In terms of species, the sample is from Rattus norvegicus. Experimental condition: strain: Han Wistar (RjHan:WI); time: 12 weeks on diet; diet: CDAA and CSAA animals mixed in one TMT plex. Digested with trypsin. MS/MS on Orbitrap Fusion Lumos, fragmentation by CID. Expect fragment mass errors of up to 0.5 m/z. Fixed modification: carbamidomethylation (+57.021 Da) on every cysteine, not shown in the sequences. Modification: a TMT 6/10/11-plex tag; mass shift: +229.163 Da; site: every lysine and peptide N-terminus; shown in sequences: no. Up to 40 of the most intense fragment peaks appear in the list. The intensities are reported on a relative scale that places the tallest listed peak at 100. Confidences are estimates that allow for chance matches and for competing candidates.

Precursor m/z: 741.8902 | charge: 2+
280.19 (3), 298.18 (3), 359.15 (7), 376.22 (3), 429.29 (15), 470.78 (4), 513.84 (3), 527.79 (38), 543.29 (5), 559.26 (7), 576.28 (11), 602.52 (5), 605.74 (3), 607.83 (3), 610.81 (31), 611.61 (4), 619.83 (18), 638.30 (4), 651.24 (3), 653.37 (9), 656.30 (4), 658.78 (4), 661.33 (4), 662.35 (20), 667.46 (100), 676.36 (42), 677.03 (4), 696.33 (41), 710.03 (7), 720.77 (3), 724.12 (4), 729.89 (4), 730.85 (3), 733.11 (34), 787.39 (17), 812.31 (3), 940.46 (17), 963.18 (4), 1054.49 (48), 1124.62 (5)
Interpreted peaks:
y4 429.29
y5 543.29
y7 787.39
y10 1124.62
b1 359.15
b3 559.26
b4 696.33
b6 940.46
b7 1054.49
b8^2 576.28
b9^2 619.83
b10^2 676.36
prec-H2O^2 733.11
Putative IDs: {"EAEHPFNPSIL": 0.99}
Modified residues: only the fixed ones
Calculated monoisotopic mass: 1481.7717 Da
Precursor mass error: -4.0 ppm
Protein match: Cytochrome P450 2D26 (Cyp2d26, P10634)
Position in protein: 170-180
Cleavage: one end was not made by the enzyme
Order not fixed by the main ion series: A2-E3, P5-F6